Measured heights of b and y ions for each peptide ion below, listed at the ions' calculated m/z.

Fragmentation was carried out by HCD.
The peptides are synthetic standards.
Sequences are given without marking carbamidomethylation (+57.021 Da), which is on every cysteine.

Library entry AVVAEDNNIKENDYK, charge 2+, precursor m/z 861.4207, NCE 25
147.113, 11 [y1]; 171.113, 26 [b2]; 270.181, 32 [b3]; 310.176, 93 [y2]; 341.218, 17 [b4]; 425.203, 10 [y3]; 470.261, 13 [b5]; 539.246, 23 [y4];
585.288, 12 [b6]; 626.794, 6 [y10²⁺]; 668.289, 32 [y5]; 691.315, 14 [y11²⁺]; 699.331, 4 [b7]; 726.834, 59 [y12²⁺]; 776.368, 100 [y13²⁺]; 796.384, 40 [y6];
813.374, 6 [b8]; 825.902, 5 [y14²⁺]; 909.468, 12 [y7]; 926.458, 25 [b9]; 1023.511, 3 [y8]; 1137.553, 28 [y9]; 1183.595, 17 [b11]; 1252.580, 30 [y10];
1381.623, 17 [y11]; 1412.665, 53 [b13]; 1452.660, 21 [y12]; 1551.729, 4 [y13]

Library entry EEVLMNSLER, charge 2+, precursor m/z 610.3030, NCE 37
175.119, 31 [y1]; 259.092, 64 [b2]; 304.162, 7 [y2]; 358.161, 14 [b3]; 417.246, 6 [y3]; 471.245, 2 [b4]; 504.278, 19 [y4]; 602.285, 3 [b5];
618.321, 62 [y5]; 749.361, 100 [y6]; 862.445, 73 [y7]; 961.514, 33 [y8]; 1090.556, 1 [y9]

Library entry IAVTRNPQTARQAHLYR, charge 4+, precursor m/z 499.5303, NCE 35
175.119, 9 [y1]; 185.128, 8 [b2]; 338.182, 2 [y2]; 447.578, 1 [y11³⁺]; 451.266, 3 [y3]; 507.783, 2 [y8²⁺]; 537.626, 2 [y13³⁺]; 558.307, 5 [y9²⁺];
571.308, 18 [y14³⁺]; 588.325, 2 [y4]; 604.331, 61 [y15³⁺]; 622.336, 15 [y10²⁺]; 628.010, 100 [y16³⁺]; 655.389, 2 [b6]; 659.362, 2 [y5]; 670.863, 6 [y11²⁺];
727.884, 4 [y12²⁺]; 772.924, 1 [b14²⁺]; 787.421, 2 [y6]